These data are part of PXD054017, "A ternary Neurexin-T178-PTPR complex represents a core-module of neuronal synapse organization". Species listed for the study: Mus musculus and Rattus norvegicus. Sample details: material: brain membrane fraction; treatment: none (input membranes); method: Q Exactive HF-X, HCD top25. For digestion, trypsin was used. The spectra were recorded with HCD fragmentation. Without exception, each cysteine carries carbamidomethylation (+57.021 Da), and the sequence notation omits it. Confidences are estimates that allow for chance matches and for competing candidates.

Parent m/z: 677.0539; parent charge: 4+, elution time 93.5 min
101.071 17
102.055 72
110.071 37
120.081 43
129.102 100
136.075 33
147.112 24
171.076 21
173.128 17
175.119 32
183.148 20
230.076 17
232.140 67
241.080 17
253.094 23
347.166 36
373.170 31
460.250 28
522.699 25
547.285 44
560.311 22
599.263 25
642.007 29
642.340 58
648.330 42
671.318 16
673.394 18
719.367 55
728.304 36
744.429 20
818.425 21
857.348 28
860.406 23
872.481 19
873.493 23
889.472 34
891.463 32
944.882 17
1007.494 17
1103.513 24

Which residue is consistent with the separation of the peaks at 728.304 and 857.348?
The gap equals 129.044 and corresponds to glutamate (E), which has a residue mass of 129.043.

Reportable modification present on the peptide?
No reportable modification.

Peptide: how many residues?
24 residues long.

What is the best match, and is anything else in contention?
KDEPEEEEDDEDDLKAVATSLDGR (almost certain, 99%)

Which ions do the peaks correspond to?
175.119 → y1 +R
232.140 → y2 +G
347.166 → y3 +D
460.250 → y4 +L
547.285 → y5 +S
648.330 → y6 +T
719.367 → y7 +A
889.472 → y9 +AV
860.406 → y16++
373.170 → b3 +KDE
599.263 → b5 +PE
728.304 → b6 +E
857.348 → b7 +E
102.055 → Imm-E

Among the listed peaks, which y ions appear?
y1, y2, y3, y4, y5, y6, y7, y9 and y16.

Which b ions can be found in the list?
b3, b5, b6 and b7.